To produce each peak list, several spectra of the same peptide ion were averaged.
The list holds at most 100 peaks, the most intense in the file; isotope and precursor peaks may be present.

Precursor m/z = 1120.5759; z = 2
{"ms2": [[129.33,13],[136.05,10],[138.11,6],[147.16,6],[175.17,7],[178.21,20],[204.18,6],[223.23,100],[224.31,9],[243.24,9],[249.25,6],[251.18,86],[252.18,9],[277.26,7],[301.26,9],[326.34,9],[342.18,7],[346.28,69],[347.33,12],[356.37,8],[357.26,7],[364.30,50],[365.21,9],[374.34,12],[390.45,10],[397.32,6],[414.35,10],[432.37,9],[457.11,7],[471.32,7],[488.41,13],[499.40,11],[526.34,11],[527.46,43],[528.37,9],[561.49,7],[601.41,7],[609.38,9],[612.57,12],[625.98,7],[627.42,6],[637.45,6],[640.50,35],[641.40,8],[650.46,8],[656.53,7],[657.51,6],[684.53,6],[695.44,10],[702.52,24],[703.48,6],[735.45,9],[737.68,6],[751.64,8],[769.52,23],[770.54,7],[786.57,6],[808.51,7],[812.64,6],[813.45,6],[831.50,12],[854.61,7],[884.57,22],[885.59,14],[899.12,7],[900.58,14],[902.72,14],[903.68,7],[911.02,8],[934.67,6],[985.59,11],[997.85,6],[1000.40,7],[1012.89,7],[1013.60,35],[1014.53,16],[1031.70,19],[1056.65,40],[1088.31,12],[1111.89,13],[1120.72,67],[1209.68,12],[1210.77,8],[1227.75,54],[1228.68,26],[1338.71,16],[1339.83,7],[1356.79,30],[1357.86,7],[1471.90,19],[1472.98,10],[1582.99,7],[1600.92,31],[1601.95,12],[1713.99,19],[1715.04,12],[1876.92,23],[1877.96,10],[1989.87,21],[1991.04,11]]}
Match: HIIYIEDEPVEAETLNQVK
Reliability: 0.99
Formula: C100H158N24O34 | Share of listed intensity explained: 65% | Backbone bonds with an ion: 15 of 18
Peak annotations: imm(Y) 136.05, y1 147.16, a2 223.23, b2 251.18, b3-H2O 346.28, y3-H2O 356.37, b3 364.30, b3 iso1 365.21, y3 374.34, y4-NH3 471.32, y4 488.41, a4 499.40, b4 527.46, b4 iso1 528.37, y5 601.41, a5 612.57, b5 640.50, b5 iso1 641.40, y6-H2O 684.53, y6 702.52, y6 iso1 703.48, b6-H2O 751.64, b6 769.52, b6 iso1 770.54, y7 831.50, b7 884.57, y8 902.72, y8 iso1 903.68, a8 985.59, b8 1013.60, b8 iso1 1014.53, y9 1031.70, p-H2O^2 1111.89, b10 1209.68, y11 1227.75, y11 iso1 1228.68, b11 1338.71, y12 1356.79, y12 iso1 1357.86, y13 1471.90, y13 iso1 1472.98, y14-H2O 1582.99, y14 1600.92, y14 iso1 1601.95, y15 1713.99, y15 iso1 1715.04, y16 1876.92, y16 iso1 1877.96

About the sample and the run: Material from Zea mays was analysed. Precursor fragmentation: HCD. MS2 resolution: low (0.5 m/z tolerance).